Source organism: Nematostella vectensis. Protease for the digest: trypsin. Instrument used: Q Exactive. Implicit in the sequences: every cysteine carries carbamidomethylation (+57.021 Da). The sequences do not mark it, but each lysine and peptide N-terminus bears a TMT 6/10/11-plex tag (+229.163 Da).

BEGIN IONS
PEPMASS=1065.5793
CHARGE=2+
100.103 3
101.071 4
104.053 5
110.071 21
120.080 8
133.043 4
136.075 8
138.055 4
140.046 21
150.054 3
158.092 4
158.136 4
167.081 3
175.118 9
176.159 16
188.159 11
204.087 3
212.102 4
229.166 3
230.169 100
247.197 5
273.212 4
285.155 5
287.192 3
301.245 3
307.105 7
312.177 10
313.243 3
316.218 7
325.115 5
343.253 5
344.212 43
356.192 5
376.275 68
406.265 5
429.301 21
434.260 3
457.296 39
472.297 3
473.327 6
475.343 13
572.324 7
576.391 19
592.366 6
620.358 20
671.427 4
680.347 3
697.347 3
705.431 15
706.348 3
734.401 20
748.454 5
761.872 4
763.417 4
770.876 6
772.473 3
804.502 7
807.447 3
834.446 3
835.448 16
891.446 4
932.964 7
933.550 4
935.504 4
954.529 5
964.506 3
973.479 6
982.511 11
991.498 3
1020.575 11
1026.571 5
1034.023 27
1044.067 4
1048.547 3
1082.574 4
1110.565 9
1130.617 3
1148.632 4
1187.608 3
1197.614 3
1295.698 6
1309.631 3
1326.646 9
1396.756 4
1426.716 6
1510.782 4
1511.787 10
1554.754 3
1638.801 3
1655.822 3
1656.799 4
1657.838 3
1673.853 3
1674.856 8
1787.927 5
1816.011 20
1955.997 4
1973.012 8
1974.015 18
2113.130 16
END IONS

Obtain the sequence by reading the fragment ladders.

Precursor at m/z 1065.5793 and 2+, hence neutral mass 2129.144 Da.

Series: y; read from: C-terminus; start: water plus a proton (19.018):
y1 376.275: +357.257 = K(+229.16)
y2 475.343: +99.068 = V
y3 576.391: +101.048 = T
y4 705.431: +129.040 = E
y5 804.502: +99.071 = V
y6 933.550: +129.048 = E
y7 1020.575: +87.025 = S
y8 1148.632: +128.057 = Q
y9 1295.698: +147.066 = F
y10 1396.756: +101.058 = T
y11 1510.782: +114.026 = N
y12 1673.853: +163.071 = Y
The gap from the last y ion to the whole peptide (MH+) is 456.30, which corresponds to tentatively A + R, or L/I + N, or Q + V, after taking off the terminal +229.16, order unknown

b ions in order from the N-terminus, measured from a proton (1.007):
b1 344.212: +343.205 = N with the terminal +229.16
b2 457.296: +113.084 = L/I
b3 620.358: +163.062 = Y
b4 734.401: +114.043 = N
b5 835.448: +101.047 = T
b6 982.511: +147.063 = F
b7 1110.565: +128.054 = Q
b8 1197.614: +87.049 = S
b9 1326.646: +129.032 = E
b11 1554.754: +228.108 = tentatively D + L/I, or E + V, or M + P, order unknown
b12 1655.822: +101.068 = T
What remains between the final b ion and the whole peptide (MH+, less water)? 456.32 = tentatively K(+229.16) + V, order unknown

Match: NLYNTFQSEVETVK, calculated mass 2129.141 Da. Caveat: nothing in these steps tells L from I.

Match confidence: 0.99
Annotation: 230.169 -> intact tag; 376.275 -> y1+; 344.212 -> b1+; 457.296 -> b2+; 429.301 -> a2+; 734.401 -> b4+; 620.358 -> b3+; 576.391 -> y3+; 835.448 -> b5+; 705.431 -> y4+; 475.343 -> y2+; 982.511 -> b6+; 1020.575 -> y7+; 1326.646 -> b9+; 1110.565 -> b7+; 120.080 -> imm(F); 136.075 -> imm(Y); 804.502 -> y5+; 316.218 -> a1+; 592.366 -> a3+; 1295.698 -> y9+; 933.550 -> y6+; 1396.756 -> y10+; 1510.782 -> y11+; 1148.632 -> y8+; 101.071 -> imm(Q); 1082.574 -> a7+; 1673.853 -> y12+; 1655.822 -> b12+; 1554.754 -> b11+; 1130.617 -> y8-H2O+; 964.506 -> b6-H2O+; 1309.631 -> b9-NH3+; 1197.614 -> b8+